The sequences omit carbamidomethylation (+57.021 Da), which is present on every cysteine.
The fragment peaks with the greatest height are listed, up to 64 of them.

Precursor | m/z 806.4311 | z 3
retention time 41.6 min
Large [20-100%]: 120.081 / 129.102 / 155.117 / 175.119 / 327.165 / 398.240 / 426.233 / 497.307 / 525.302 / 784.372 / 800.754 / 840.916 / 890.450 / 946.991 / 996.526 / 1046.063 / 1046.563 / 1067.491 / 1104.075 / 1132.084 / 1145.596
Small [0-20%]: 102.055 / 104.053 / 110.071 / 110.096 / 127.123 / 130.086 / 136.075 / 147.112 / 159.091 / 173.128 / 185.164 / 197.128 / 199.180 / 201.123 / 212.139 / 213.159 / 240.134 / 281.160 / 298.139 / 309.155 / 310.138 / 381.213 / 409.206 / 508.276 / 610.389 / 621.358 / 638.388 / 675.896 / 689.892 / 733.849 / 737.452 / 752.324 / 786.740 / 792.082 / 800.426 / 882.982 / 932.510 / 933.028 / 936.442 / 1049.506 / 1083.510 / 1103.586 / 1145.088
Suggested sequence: (+26.02)-KGDVVIVLTGWRPGSGFTNTMR
Confidence in the match: fairly confident
Mass error: +1.2 ppm | Share of listed intensity explained: 75% | Bonds covered: 11 of 21 | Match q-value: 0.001 | Observed mass: 2416.271 Da | Residues whose order the peaks leave open: G10-R12, P13-M21
Identified fragments: {"104.053": "Imm-M", "120.081": "Imm-F", "127.123": "a1", "155.117": "b1", "159.091": "Imm-W", "175.119": "y1", "185.164": "internal-VI-28", "212.139": "b2", "213.159": "internal-VI", "309.155": "b3-18", "310.138": "b3-17", "327.165": "b3", "398.240": "a4", "409.206": "b4-17", "426.233": "b4", "497.307": "a5", "508.276": "b5-17", "525.302": "b5", "610.389": "a6", "621.358": "b6-17", "638.388": "b6", "675.896": "b12(2+)", "733.849": "y13(2+)", "737.452": "b7", "784.372": "y14(2+)", "800.426": "p-18(3+)", "800.754": "p-17(3+)", "840.916": "y15(2+)", "890.450": "y16(2+)", "946.991": "y17(2+)", "996.526": "y18(2+)", "1046.063": "y19(2+)", "1046.563": "y19(2+) iso1", "1067.491": "y10", "1132.084": "y21(2+)"}

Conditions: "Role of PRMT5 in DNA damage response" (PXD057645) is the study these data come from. organism=Homo sapiens. Conditions of this sample: treatment: untreated. Digestion enzyme: trypsin. Fragmentation by HCD; spectra measured on Orbitrap Exploris 240.